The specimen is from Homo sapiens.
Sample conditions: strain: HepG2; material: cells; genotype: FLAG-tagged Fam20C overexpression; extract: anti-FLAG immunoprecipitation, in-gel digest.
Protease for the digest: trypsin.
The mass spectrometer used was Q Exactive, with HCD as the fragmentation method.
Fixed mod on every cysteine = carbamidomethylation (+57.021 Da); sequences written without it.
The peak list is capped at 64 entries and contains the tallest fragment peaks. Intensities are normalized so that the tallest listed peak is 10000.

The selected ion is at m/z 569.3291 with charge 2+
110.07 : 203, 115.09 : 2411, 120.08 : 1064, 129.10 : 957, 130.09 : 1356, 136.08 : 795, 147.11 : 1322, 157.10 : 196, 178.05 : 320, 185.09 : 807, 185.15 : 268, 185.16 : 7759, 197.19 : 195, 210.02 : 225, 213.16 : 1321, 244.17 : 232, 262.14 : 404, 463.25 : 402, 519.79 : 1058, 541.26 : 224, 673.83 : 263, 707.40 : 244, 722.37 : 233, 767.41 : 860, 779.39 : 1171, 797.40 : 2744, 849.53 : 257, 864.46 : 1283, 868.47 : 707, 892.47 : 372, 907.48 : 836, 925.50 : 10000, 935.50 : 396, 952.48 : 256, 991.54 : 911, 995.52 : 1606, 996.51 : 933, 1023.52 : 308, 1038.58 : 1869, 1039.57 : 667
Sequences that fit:
1) VIGTLLGTVDK, carrying a sodium ion in place of a proton (+21.982 Da) at an undetermined site: 90%
Organism: Homo sapiens
Marked peaks:
110.07 : 203 unassigned, 115.09 : 2411 unassigned, 120.08 : 1064 unassigned, 129.10 : 957 y1-H2O, 130.09 : 1356 y1-NH3, 136.08 : 795 unassigned, 147.11 : 1322 y1, 157.10 : 196 unassigned, 178.05 : 320 unassigned, 185.09 : 807 unassigned, 185.15 : 268 unassigned, 185.16 : 7759 a2, 197.19 : 195 unassigned, 210.02 : 225 unassigned, 213.16 : 1321 b2, 244.17 : 232 unassigned, 262.14 : 404 unassigned, 463.25 : 402 y9^2, 519.79 : 1058 y10^2, 541.26 : 224 y5, 673.83 : 263 unassigned, 707.40 : 244 unassigned, 722.37 : 233 unassigned, 767.41 : 860 y7, 779.39 : 1171 unassigned, 797.40 : 2744 unassigned, 849.53 : 257 unassigned, 864.46 : 1283 unassigned, 868.47 : 707 y8, 892.47 : 372 unassigned, 907.48 : 836 y9-H2O, 925.50 : 10000 y9, 935.50 : 396 unassigned, 952.48 : 256 unassigned, 991.54 : 911 b10, 995.52 : 1606 unassigned, 996.51 : 933 unassigned, 1023.52 : 308 unassigned, 1038.58 : 1869 y10, 1039.57 : 667 unassigned